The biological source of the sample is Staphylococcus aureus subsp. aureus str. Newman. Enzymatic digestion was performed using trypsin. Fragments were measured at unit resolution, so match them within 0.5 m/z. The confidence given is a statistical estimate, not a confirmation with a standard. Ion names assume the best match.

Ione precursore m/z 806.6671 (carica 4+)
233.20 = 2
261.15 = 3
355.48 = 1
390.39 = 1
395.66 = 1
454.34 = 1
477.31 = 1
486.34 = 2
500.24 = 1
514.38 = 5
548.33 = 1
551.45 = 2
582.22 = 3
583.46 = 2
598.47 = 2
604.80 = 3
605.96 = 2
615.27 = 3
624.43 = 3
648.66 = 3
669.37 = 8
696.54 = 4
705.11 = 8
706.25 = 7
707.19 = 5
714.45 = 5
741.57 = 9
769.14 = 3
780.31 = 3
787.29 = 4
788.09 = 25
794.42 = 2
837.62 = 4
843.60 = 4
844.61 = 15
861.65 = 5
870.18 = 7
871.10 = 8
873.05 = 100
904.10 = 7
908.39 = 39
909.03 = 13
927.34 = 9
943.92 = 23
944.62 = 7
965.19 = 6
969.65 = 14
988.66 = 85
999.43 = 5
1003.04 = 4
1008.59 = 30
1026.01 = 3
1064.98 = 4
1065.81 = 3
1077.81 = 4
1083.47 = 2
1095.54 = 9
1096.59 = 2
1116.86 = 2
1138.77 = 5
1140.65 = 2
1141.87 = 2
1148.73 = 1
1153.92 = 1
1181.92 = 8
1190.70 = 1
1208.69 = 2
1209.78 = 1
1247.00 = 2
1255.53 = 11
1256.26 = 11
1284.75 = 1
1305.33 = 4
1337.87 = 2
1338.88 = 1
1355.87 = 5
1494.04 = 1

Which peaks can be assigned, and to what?
788.09 -> y13²⁺, 844.61 -> y14²⁺ +L, 873.05 -> y15²⁺ +G, 908.39 -> y16²⁺ +A, 943.92 -> y17²⁺ +A, 1008.59 -> y18²⁺ +E, 1064.98 -> y19²⁺ +L, 1138.77 -> y20²⁺ +F, 1181.92 -> y21²⁺ +S, 1255.53 -> y22²⁺ +F, 837.62 -> y22³⁺, 1305.33 -> y23²⁺ +V, 1355.87 -> y24²⁺ +T, 969.65 -> y26³⁺ +PV, 988.66 -> y27³⁺ +G, 261.15 -> b2 +FL, 514.38 -> b5 +GPV, 615.27 -> b6 +T, 861.65 -> b8 +VF, 1095.54 -> b10 +SF, 769.14 -> b15²⁺, 696.54 -> b7-H2O, 843.60 -> b8-H2O, 1096.59 -> b10 isotope

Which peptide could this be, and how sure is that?
FLGPVTVFSFLEAAGLYDAHLQDC(cam)PSK(+8)PK(+8)
Confidence in the match: 0.99
Competing matches: none

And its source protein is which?
DNA-3-methyladenine glycosidase (NWMN_1559, A0A0H3K8Z2), residues 156 to 184.

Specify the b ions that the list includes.
b2, b5, b6, b8, b10 and b15.

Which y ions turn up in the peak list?
y13, y14, y15, y16, y17, y18, y19, y20, y21, y22, y23, y24, y26 and y27.

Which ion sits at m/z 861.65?
The signal at m/z 861.65 is annotated b8: the first 8 residues (FLGPVTVF), charge 1+.